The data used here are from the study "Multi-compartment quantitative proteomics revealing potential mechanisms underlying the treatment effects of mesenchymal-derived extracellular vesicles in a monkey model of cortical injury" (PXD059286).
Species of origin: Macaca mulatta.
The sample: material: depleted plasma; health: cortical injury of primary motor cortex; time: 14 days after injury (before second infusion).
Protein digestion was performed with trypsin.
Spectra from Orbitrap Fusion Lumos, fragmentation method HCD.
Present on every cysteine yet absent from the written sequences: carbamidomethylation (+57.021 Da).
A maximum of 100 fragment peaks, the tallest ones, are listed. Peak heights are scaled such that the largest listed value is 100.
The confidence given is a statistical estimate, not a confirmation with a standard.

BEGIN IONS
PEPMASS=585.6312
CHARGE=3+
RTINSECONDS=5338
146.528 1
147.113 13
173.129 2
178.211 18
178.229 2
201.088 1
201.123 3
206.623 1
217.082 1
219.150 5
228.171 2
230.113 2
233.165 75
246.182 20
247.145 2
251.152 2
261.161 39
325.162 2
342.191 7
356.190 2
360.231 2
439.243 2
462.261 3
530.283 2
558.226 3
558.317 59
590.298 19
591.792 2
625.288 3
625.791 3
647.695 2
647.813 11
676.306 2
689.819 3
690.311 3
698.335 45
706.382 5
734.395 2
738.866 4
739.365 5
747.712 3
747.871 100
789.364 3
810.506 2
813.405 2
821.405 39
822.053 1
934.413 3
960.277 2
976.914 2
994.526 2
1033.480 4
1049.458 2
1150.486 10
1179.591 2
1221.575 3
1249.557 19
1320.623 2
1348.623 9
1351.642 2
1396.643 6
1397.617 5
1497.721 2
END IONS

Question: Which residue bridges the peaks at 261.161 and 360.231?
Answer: The difference is 99.070, which corresponds to valine (V), residue mass 99.068.

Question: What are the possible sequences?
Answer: LFVTN(deam)GERMPFSEVK, probability 99%

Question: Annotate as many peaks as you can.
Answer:
y13++ 747.871
a2 233.165
y12++ 698.335
y14++ 821.405
b2 261.161
y2 246.182
y10++ 590.298
y1 147.113
y11++ 647.813
y13-H2O++ 13C 739.365
y6 706.382
int FV-CO 219.150
y13-H2O++ 738.866
y12-NH3++ 689.819
y4 462.261
int VT 201.123
int VT-CO 173.129
int FV 247.145
y10 1179.591
y2-H2O 228.171
b3 360.231
int TN(deam) 217.082

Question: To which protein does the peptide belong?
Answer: Mannose-binding protein C (MBL1, A0A5F7ZTL1), residues 139 to 153; number of other genes with the same peptide: 1.